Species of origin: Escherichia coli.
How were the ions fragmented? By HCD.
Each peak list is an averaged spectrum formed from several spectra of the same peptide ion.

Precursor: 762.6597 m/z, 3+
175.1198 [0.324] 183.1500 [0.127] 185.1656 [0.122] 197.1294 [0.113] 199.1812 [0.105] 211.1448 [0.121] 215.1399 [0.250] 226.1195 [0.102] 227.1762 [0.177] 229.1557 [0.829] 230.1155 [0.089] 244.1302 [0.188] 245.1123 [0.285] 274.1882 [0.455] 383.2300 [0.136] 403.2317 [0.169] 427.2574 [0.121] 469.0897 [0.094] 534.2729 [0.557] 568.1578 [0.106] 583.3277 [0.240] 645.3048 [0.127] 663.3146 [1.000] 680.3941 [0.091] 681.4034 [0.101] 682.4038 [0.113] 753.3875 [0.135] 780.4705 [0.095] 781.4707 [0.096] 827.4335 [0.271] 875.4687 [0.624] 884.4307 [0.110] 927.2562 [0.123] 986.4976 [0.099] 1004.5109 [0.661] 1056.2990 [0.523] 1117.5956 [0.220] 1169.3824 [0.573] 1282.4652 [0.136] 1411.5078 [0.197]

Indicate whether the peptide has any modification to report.
Yes, modified as follows: cysteinylation on C1.

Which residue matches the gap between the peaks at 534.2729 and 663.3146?
For a gap of 129.0417, the match is glutamate (E), with residue mass 129.0426.

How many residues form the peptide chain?
A total of 18 residues.

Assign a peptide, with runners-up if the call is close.
C[Cysteinyl]DMVDDEELLELVEMEVR
Match confidence: near certain, 99%

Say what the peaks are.
y1 175.1198
internal-LL-CO 199.1812
internal-LL 227.1762
y2 274.1882
y3 403.2317
b3 469.0897
y4 534.2729
b4 568.1578
y5-H2O 645.3048
y5 663.3146
y7 875.4687
b7 927.2562
y8-H2O 986.4976
y8 1004.5109
b8 1056.2990
y9 1117.5956
b9 1169.3824
b10 1282.4652
b11 1411.5078

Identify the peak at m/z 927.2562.
m/z: 927.2562 | Ion: b7 | Description: the first 7 residues (CDMVDDE), charge 1+

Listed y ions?
y1, y2, y3, y4, y5, y7, y8 and y9.